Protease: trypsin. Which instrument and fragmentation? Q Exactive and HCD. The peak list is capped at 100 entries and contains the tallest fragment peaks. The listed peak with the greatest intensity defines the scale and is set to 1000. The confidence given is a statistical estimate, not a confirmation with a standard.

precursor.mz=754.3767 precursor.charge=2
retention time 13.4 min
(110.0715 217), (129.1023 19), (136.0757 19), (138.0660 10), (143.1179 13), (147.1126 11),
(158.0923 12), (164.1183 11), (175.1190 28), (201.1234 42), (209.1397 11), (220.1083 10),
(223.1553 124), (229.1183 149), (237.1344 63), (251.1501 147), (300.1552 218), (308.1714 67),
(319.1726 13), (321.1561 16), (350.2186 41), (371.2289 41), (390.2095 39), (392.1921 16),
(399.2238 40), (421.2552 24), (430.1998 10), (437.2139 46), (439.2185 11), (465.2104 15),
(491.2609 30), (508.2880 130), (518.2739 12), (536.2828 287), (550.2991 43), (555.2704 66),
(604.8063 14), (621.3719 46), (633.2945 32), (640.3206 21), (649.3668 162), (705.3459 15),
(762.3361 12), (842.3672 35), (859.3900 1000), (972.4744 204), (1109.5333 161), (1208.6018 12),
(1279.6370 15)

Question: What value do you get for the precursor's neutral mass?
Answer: 1506.739 Da; that is (m/z − 1.00728) times 2.

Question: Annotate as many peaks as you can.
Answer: 175.12 y1 +R | 319.17 y3 +SG | 390.21 y4 +A | 633.29 y6 +NE | 762.34 y7 +E | 859.39 y8 +P | 430.20 y8²⁺ | 972.47 y9 +I | 1109.53 y10 +H | 555.27 y10²⁺ | 1208.60 y11 +V | 604.81 y11²⁺ | 1279.64 y12 +A | 640.32 y12²⁺ | 229.12 b2 +VE | 300.16 b3 +A | 399.22 b4 +V | 536.28 b5 +H | 649.37 b6 +I | 158.09 y1-NH3 | 842.37 y8-NH3 | 518.27 b5-H2O | 201.12 a2 | 371.23 a4 | 508.29 a5 | 621.37 a6 | 209.14 internal VH-CO | 223.16 internal HI-CO | 237.13 internal VH | 251.15 internal HI | 308.17 internal AVH | 350.22 internal VHI | 421.26 internal AVHI | 437.21 internal EAVH | 110.07 H immonium

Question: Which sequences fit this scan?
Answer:
1. VEAVHIPENEASGR	confident

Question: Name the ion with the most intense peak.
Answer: It is y8 at m/z 859.3900: the last 8 residues (PENEASGR), charge 1+.

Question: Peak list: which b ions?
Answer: b2, b3, b4, b5 and b6.